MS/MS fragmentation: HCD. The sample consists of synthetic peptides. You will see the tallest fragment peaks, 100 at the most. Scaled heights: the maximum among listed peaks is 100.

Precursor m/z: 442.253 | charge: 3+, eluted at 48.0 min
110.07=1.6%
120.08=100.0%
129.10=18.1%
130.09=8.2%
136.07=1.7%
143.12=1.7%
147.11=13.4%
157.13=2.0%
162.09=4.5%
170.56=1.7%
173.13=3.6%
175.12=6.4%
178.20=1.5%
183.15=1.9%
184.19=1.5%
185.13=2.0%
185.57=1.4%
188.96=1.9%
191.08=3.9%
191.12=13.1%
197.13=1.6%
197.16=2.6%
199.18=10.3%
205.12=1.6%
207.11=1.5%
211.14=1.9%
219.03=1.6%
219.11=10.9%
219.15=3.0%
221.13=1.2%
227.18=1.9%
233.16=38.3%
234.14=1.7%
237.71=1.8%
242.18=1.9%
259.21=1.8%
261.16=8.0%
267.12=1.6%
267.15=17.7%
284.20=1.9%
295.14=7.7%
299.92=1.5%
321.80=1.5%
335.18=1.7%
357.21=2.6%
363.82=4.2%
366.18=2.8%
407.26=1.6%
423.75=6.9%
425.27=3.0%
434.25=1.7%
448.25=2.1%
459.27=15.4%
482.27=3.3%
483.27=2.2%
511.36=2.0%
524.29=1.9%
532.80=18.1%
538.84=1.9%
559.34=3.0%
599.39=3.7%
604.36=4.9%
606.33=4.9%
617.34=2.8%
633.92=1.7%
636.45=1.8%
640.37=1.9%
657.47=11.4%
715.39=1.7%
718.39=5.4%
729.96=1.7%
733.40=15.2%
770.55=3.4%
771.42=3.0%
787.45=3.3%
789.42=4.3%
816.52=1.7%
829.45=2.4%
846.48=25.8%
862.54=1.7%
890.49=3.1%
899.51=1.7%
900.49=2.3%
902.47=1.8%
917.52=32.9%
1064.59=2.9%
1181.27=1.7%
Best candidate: LFFALERIGMK
ID confidence: 0.99
Molecular formula: C63H101N15O14S
Backbone bonds with an ion: 8 of 10
Precursor neutral mass: 1323.737 Da
Order not fixed by the main ion series: R7-I8, G9-M10
Assigned peaks: 120.08 -> imm. F, 129.10 -> y1-H2O, 130.09 -> y1-NH3, 147.11 -> y1, 157.13 -> int. AL-CO, 185.13 -> int. AL, 191.12 -> int. FA-CO, 219.11 -> int. FA, 233.16 -> a2, 261.16 -> b2, 267.15 -> int. FF-CO, 295.14 -> int. FF, 335.18 -> y3, 366.18 -> int. FFA, 423.75 -> y7^2, 459.27 -> y8^2, 524.29 -> y9-NH3^2, 532.80 -> y9^2, 604.36 -> y5, 606.33 -> y10^2, 715.39 -> y6-H2O, 733.40 -> y6, 829.45 -> y7-NH3, 846.48 -> y7, 899.51 -> y8-H2O, 900.49 -> y8-NH3, 917.52 -> y8, 1064.59 -> y9